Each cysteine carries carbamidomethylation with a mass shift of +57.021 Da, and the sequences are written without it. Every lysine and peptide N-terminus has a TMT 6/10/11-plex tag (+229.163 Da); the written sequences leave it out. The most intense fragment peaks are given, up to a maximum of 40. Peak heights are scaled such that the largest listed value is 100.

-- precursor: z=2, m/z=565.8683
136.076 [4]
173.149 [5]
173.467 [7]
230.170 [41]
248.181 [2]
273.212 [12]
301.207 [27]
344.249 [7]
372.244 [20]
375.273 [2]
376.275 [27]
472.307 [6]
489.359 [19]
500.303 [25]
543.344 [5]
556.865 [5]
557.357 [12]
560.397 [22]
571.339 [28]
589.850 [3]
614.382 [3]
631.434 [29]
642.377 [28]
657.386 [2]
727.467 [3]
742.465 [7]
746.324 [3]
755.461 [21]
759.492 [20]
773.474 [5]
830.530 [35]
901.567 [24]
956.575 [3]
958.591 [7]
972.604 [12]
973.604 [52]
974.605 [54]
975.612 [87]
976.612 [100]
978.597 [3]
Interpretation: AAQAALK [firm]
PTMs: only the fixed ones
Monoisotopic mass: 1129.7225 Da
Mass error: -0.4 ppm
Intensity explained: 52%
Cleavages seen: 6 of 6
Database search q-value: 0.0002
Observed mass: 1129.722 Da
Peak assignments: tag ion 230.17; a1 273.21; b1 301.21; a2 344.25; b2 372.24; y1 376.28; a3 472.31; y2 489.36; b3 500.30; a4 543.34; precursor-H2O++ 556.87; precursor-NH3++ 557.36; y3 560.40; b4 571.34; a5 614.38; y4 631.43; b5 642.38; a6 727.47; y5-NH3 742.47; b6 755.46; y5 759.49; y6 830.53

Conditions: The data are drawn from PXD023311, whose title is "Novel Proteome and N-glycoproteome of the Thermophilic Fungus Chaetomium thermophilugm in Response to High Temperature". The material is from Thermochaetoides thermophila. The sample: strain: CGMCC 3.17990; material: mycelium; medium: CCM medium; time: 3 days growth; temperature: 30, 50 and 55 °C mixed in one TMT set; fraction: 15. Digested with trypsin. For these measurements the instrument was Q Exactive Plus and fragmentation was done by HCD.